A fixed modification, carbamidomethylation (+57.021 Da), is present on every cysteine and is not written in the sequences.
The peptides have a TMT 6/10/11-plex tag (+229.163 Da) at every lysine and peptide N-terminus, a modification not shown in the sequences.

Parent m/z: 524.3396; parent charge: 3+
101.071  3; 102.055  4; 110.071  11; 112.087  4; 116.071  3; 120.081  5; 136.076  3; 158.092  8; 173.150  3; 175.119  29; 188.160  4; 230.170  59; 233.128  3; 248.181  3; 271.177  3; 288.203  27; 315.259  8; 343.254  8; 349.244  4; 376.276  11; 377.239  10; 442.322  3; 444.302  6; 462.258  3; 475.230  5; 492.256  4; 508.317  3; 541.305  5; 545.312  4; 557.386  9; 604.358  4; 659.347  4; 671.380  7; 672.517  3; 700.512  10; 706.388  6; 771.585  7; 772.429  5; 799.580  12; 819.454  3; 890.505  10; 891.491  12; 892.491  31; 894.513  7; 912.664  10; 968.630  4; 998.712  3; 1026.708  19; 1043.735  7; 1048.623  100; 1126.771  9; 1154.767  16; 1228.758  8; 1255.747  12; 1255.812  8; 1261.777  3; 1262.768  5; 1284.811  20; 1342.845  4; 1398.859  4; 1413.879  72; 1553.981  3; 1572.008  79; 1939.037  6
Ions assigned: 175.119 is y1; 288.203 is y2; 659.347 is y5; 772.429 is y6; 1228.758 is y8; 343.254 is b1; 700.512 is b2; 799.580 is b3; 912.664 is b4; 1026.708 is b5; 1154.767 is b6; 158.092 is y1-NH3; 271.177 is y2-NH3; 315.259 is a1; 672.517 is a2; 771.585 is a3; 998.712 is a5; 1126.771 is a6; 101.071 is imm(Q); 102.055 is imm(E); 112.087 is imm(R-NH3); 230.170 is intact tag
Suggested sequence: IKVLNQELR
Match probability: 99%
Modified residues: only the fixed ones; Bond coverage: 8 of 8; Source protein: Apolipoprotein D (APOD, P05090); Residues: 74-82; Species: Homo sapiens; Stretches of unproven order: none

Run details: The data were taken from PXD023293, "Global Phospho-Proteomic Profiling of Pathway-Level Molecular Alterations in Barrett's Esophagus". Species: Homo sapiens. Digestion: trypsin. Instrument for these spectra: Q Exactive HF-X. Processing: isotope clusters collapsed and converted to charge 1; other peaks left as measured.